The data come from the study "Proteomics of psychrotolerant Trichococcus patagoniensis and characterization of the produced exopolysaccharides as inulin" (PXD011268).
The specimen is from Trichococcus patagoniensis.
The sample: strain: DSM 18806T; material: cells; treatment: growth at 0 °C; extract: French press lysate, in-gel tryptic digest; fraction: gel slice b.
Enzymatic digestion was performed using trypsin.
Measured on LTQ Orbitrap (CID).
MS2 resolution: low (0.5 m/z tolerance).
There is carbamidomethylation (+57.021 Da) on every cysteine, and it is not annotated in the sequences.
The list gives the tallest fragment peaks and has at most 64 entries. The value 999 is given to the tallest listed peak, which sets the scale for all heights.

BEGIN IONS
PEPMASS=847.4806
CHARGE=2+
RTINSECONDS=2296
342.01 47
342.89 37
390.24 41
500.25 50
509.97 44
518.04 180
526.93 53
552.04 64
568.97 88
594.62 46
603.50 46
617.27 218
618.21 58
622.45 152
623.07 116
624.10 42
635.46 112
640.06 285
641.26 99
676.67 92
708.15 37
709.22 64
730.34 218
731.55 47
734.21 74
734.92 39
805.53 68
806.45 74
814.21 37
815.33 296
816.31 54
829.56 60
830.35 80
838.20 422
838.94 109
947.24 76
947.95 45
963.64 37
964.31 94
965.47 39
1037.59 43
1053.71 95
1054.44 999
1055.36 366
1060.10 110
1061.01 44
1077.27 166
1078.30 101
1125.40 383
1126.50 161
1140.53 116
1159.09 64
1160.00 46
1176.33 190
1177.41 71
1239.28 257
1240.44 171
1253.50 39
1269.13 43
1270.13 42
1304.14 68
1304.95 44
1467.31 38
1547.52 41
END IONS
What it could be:
1. LLDLNAPNIIVQNEK, 99%
Formula: C75H128N20O24; Calculated monoisotopic mass: 1692.9410 Da; Precursor error: +3.3 ppm; Backbone bonds with an ion: 9 of 14; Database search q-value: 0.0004; Source protein: DNA-directed RNA polymerase subunit beta' (rpoC, A0A2T5IJC0); Residues: 271-285; Neutral mass: 1692.947 Da
Ion assignments:
| m/z | ion |
|---|---|
| 518.04 | y4+ |
| 617.27 | y5+ |
| 730.34 | y6+ |
| 1054.44 | y9+ |
| 1125.40 | y10+ |
| 1239.28 | y11+ |
| 676.67 | y12++ |
| 734.21 | y13++ |
| 342.01 | b3+ |
| 568.97 | b5+ |
| 640.06 | b6+ |
| 964.31 | b9+ |
| 1077.27 | b10+ |
| 1176.33 | b11+ |
| 1547.52 | b14+ |
| 552.04 | b5-NH3+ |
| 623.07 | b6-NH3+ |
| 947.24 | b9-NH3+ |
| 709.22 | a7+ |
| 838.20 | parent-H2O++ |
| 618.21 | y5+ isotope |
| 624.10 | b6-NH3+ isotope |
| 965.47 | b9+ isotope |
| 1055.36 | y9+ isotope |
| 1078.30 | b10+ isotope |
| 1126.50 | y10+ isotope |
| 1177.41 | b11+ isotope |
| 1240.44 | y11+ isotope |